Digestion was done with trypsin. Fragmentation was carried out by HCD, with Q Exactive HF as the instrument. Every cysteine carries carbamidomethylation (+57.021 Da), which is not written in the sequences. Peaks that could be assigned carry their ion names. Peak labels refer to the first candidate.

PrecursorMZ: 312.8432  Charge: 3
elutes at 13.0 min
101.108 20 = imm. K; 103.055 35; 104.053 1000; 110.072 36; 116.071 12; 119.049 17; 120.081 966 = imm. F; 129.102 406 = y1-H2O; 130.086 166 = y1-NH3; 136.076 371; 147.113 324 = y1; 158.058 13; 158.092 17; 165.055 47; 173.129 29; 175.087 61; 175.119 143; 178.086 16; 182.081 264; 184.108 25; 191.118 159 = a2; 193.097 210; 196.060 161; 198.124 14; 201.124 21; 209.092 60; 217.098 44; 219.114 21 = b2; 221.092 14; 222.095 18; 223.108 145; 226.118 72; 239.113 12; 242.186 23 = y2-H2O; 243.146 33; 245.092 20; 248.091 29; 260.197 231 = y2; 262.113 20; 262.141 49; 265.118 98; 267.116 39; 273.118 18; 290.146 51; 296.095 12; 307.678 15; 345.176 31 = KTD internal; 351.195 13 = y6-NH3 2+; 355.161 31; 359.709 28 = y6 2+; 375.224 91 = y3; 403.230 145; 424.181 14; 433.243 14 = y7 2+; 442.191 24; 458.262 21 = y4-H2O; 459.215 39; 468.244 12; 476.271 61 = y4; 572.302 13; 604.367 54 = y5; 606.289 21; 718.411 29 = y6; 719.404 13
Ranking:
* AFNKTDLK (99%)
Mods: none | Elemental formula: C42H69N11O13 | Matched intensity: 43% | Bonds covered: 7 of 7 | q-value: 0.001 | Residues whose order the peaks leave open: none